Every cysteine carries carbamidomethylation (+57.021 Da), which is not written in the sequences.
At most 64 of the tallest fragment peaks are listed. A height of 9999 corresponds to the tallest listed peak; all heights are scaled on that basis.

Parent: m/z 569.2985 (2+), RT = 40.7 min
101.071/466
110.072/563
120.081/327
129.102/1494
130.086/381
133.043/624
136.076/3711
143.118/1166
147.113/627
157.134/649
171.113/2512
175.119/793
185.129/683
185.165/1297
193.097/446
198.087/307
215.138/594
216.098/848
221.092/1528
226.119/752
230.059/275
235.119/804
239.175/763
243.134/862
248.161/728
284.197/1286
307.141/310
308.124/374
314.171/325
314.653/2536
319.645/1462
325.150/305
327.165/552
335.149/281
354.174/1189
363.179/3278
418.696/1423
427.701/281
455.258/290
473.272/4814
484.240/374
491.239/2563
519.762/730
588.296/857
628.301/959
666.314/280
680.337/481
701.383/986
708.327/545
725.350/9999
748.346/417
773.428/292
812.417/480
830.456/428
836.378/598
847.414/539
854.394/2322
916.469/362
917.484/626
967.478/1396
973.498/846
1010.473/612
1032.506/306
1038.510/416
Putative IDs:
1. VAIEPHGVCR (fairly confident, 90%)
Modified residues: only the fixed ones | Cleavages seen: 8 of 9 | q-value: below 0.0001 | Neutral mass: 1136.582 Da | Residues whose order the peaks leave open: G7-V8
What each peak is: 725.350 is y6 | 363.179 is y6^2 | 491.239 is y4 | 314.653 is y5^2 | 171.113 is b2 | 854.394 is y7 | 418.696 is y7-18^2 | 967.478 is y8 | 284.197 is b3 | 143.118 is a2 | 628.301 is y5 | 243.134 is internal-IE | 235.119 is internal-PH | 175.119 is y1 | 519.762 is y9^2 | 185.129 is internal-AI | 157.134 is internal-AI-28 | 133.043 is imm. C(cam) | 836.378 is y7-18 | 215.138 is internal-IE-28 | 110.072 is imm. H | 708.327 is y6-17 | 1038.510 is y9 | 484.240 is y8^2 | 314.171 is internal-AIE | 427.701 is y7^2 | 335.149 is y2
Another precursor seems to contribute: YGSQIDPQTK, charge 2, m/z 568.78; its peaks: 147.113 is y1 | 221.092 is b2 | 248.161 is y2 | 308.124 is b3 | 473.272 is y4 | 588.296 is y5 | 701.383 is y6 | 916.469 is y8 | 973.498 is y9

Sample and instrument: Biological source: Dreissena rostriformis bugensis. Sample details: material: digestive gland. For digestion, trypsin was used. The instrument in this experiment was Q Exactive HF-X.